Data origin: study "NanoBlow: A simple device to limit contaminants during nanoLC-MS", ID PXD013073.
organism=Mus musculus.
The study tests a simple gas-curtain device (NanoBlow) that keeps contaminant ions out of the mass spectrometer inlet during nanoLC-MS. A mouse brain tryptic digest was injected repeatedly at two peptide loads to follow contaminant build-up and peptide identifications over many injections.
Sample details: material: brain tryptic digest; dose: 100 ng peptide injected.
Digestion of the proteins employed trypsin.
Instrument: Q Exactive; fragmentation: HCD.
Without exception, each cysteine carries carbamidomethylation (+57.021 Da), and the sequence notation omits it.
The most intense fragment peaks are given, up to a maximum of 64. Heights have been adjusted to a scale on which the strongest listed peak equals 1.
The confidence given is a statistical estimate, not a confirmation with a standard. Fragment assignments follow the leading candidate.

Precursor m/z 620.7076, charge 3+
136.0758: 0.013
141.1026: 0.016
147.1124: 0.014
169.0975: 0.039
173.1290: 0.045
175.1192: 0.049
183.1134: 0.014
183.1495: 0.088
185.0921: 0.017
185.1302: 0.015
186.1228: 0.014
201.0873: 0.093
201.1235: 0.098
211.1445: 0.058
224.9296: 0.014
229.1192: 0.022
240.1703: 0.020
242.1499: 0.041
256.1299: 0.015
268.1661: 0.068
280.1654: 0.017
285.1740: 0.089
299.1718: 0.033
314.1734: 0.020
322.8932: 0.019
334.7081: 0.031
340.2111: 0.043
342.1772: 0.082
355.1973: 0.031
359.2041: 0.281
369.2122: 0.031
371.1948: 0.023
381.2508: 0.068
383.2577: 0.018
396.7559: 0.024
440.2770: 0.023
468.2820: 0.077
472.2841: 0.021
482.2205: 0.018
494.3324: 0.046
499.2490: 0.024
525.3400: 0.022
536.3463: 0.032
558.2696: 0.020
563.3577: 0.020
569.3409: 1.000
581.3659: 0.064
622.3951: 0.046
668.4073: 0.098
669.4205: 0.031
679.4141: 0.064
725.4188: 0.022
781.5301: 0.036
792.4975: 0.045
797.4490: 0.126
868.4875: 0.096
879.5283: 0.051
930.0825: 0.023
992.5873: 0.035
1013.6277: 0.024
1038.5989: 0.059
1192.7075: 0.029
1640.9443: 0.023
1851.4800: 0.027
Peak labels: 175.1192 -> y1, 359.2041 -> y3, 472.2841 -> y4, 569.3409 -> y5, 285.1740 -> y5(2+), 668.4073 -> y6, 334.7081 -> y6(2+), 797.4490 -> y7, 868.4875 -> y8, 1038.5989 -> y10, 201.1235 -> b2, 369.2122 -> b4, 468.2820 -> b5, 581.3659 -> b6, 879.5283 -> b9, 342.1772 -> y3-NH3, 183.1134 -> b2-H2O, 280.1654 -> b3-H2O, 563.3577 -> b6-H2O, 173.1290 -> a2, 141.1026 -> int. PA-CO, 169.0975 -> int. PA, 183.1495 -> int. PI-CO, 185.0921 -> int. SP, 185.1302 -> int. LA, 201.0873 -> int. AE, 211.1445 -> int. PI, 229.1192 -> int. EV, 242.1499 -> int. LQ, 256.1299 -> int. SPA, 268.1661 -> int. PAV, 299.1718 -> int. LQG, 314.1734 -> int. LAE, 355.1973 -> int. SPAV, 371.1948 -> int. GLAE, 381.2508 -> int. PAVL, 494.3324 -> int. PAVLL, 622.3951 -> int. PAVLLQ
Peptide call: LSPAVLLQGLAEVPIPSR (confidence 0.99)
Modified residues: none
Calculated monoisotopic mass: 1859.0880 Da
Mass error: +6.9 ppm
Cleavages seen: 13 of 17
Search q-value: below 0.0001
Protein match: Sodium-driven chloride bicarbonate exchanger (Slc4a10, Q5DTL9)
Taxon: Mus musculus
Precursor neutral mass: 1859.101 Da
Order not fixed by the main ion series: L1-S2, P3-A4, L7-Q8, P16-S17